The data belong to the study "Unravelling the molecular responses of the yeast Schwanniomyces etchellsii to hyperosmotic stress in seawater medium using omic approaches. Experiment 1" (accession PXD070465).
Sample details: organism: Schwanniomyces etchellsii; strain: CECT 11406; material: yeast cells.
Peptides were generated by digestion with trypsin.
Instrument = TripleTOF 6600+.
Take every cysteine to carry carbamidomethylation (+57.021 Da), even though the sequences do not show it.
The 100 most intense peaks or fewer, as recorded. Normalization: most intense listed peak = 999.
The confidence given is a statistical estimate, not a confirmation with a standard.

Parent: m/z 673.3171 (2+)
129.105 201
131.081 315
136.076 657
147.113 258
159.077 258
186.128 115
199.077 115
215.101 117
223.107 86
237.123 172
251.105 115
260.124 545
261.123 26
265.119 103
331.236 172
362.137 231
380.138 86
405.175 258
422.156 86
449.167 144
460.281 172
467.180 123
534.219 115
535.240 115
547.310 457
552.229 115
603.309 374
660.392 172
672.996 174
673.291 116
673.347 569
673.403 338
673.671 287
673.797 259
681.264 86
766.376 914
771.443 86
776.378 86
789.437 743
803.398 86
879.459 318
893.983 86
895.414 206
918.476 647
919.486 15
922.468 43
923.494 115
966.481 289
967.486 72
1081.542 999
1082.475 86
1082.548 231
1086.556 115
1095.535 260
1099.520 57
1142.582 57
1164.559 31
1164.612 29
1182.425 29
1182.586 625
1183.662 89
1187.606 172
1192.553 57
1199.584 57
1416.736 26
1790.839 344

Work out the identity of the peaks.
m/z 603.309: y5
m/z 766.376: y6 +Y
m/z 879.459: y7 +L
m/z 966.481: y8 +S
m/z 1095.535: y9 +E
m/z 1182.586: y10 +S
m/z 251.105: b2 +YS
m/z 380.138: b3 +E
m/z 467.180: b4 +S
m/z 1164.559: y10-H2O
m/z 362.137: b3-H2O
m/z 449.167: b4-H2O
m/z 223.107: a2
m/z 136.076: imm Y
m/z 967.486: y8 M+1

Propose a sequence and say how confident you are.
- YSESLYEDALR | confident

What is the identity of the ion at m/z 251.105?
mz=251.105; ion=b2; description=the first 2 residues (YS), charge 1+